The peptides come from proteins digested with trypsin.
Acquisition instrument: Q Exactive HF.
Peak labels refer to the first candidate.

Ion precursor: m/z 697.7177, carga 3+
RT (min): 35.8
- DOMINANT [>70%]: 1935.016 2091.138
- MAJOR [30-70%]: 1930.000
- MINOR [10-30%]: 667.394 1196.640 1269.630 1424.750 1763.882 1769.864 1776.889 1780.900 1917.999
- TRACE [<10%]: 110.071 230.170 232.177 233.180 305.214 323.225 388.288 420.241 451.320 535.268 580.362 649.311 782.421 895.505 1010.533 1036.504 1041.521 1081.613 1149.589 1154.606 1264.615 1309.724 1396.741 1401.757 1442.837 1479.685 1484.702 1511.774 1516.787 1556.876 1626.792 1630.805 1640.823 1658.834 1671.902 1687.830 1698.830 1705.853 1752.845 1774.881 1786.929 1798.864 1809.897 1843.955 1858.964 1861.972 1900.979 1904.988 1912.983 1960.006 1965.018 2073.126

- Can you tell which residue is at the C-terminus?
  K, that is, lysine.

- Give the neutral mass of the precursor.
  The m/z less the proton mass (1.00728), all multiplied by 3, is 2090.131 Da.

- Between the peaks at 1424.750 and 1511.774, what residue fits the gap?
  The gap equals 87.024 and corresponds to serine (S), which has a residue mass of 87.032.

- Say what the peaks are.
  451.320 y1 +K(+304.21), 580.362 y2 +E, 667.394 y3 +S, 782.421 y4 +D, 895.505 y5 +I, 1010.533 y6 +D, 1442.837 y7 +K(+304.21), 1556.876 y8 +N, 1671.902 y9 +D, 420.241 b1 +(+304.21)-D, 535.268 b2 +D, 649.311 b3 +N, 1081.613 b4 +K(+304.21), 1196.640 b5 +D, 1309.724 b6 +I, 1424.750 b7 +D, 1511.774 b8 +S, 1640.823 b9 +E, 2091.138 parent, 305.214 intact tag

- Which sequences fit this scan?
  (+304.21)-DDNK(+304.21)DIDSEK(+304.21)
Certainty: 0.99

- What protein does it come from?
  Transcription elongation regulator 1 (Tcerg1, A0ABK0LU61), residues 642 to 651.

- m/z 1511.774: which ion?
  The peak at m/z 1511.774 is assigned to b8, which represents the first 8 residues (DDNKDIDS), charge 1+.

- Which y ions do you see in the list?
  y1, y2, y3, y4, y5, y6, y7, y8 and y9.